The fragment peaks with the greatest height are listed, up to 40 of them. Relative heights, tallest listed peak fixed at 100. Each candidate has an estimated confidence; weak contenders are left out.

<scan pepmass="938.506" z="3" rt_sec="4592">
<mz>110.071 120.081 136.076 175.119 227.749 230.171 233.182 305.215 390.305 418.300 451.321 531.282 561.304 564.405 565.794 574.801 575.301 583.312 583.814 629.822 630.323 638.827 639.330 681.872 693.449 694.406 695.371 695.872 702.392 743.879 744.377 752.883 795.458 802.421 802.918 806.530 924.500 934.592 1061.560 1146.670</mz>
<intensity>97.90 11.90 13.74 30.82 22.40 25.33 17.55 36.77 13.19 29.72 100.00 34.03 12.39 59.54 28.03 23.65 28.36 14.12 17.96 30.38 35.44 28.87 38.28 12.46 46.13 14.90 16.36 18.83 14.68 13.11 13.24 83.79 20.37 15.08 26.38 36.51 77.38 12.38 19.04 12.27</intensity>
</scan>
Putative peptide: [TMTpro]-LFETEHSQLDVM[Oxidation]EQLELK[TMTpro] (0.99)
Modified residues: a TMTpro tag on the N-terminus, oxidation on M12 and a TMTpro tag on K18 | Elemental formula: C112[13C]14H203N25[15N]4O40S | Calculated monoisotopic mass: 2812.4814 Da | Explained intensity: 85% | Protein match: Negative elongation factor C/D (NELFCD, Q8IXH7)
Assignments: imm H 110.071; imm F 120.081; intact tag 305.215; a1 390.305; b1 418.300; y1 451.321; b6++ 531.282; y2 564.405; b7-H2O++ 565.794; b7++ 574.801; b7++ 13C 575.301; b8-H2O++ 629.822; b8-NH3++ 630.323; b8++ 638.827; b8++ 13C 639.330; y3 693.449; b3 694.406; b9++ 695.371; b9++ 13C 695.872; b10-H2O++ 743.879; b10-NH3++ 744.377; b10++ 752.883; b4 795.458; b11++ 802.421; b11++ 13C 802.918; y4 806.530; b5 924.500; y5 934.592; b6 1061.560; y7-CH4SO 1146.670

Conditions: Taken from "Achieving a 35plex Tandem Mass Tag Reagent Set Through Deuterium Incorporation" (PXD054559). Organism(s): Homo sapiens. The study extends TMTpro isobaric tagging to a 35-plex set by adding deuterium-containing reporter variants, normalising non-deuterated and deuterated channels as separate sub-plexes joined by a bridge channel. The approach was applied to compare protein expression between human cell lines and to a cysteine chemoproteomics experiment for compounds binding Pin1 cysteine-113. Recorded for this sample: material: cells. The peptides come from proteins digested with trypsin. Fragmentation was done with HCD.